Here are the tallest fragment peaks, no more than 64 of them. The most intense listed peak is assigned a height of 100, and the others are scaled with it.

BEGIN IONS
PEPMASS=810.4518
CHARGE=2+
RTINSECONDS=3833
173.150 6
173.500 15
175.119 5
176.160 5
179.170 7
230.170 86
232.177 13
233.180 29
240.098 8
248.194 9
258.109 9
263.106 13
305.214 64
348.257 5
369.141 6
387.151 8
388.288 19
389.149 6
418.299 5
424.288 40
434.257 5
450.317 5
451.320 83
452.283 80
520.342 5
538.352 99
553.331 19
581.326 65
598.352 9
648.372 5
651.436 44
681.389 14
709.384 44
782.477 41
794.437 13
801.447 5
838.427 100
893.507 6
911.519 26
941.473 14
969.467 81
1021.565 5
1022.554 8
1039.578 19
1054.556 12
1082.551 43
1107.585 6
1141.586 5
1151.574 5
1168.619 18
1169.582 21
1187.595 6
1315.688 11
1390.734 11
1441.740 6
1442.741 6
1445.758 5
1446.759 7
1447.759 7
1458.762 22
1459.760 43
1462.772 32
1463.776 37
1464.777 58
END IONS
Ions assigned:
y1 451.320
y2 538.352
y3 651.436
y4 782.477
y5 911.519
y6 1039.578
y7 1168.619
b1 452.283
b2 581.326
b3 709.384
b4 838.427
b5 969.467
b6 1082.551
b7 1169.582
y2-H2O 520.342
y5-H2O 893.507
y6-H2O 1021.565
y6-NH3 1022.554
b7-H2O 1151.574
a1 424.288
a2 553.331
a3 681.389
a5 941.473
a6 1054.556
a7 1141.586
precursor-H2O++ 801.447
int EQ-H2O 240.098
int EQ 258.109
int EQE-H2O 369.141
int EQE 387.151
int QEM 389.149
intact tag 305.214
Shortlist: {"(+304.21)-FEQEMLSK(+304.21)": "99%"}
Modifications: a TMTpro tag on the N-terminus and a TMTpro tag on K8
Mass error: +0.3 ppm
Matched intensity: 66%
Backbone bonds with an ion: 7 of 7
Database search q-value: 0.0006
Protein match: STE20-like serine/threonine-protein kinase (Slk, O08815)
Species: Rattus norvegicus
Order taken from the database: none

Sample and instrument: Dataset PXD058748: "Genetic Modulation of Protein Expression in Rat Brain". The sample was sourced from Rattus norvegicus. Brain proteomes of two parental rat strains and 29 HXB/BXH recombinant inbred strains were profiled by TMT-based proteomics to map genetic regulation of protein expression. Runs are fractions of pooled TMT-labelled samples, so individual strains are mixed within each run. The sample: material: whole brain. Protein digestion was performed with trypsin. Fragmentation was carried out by HCD, with Orbitrap Fusion as the instrument.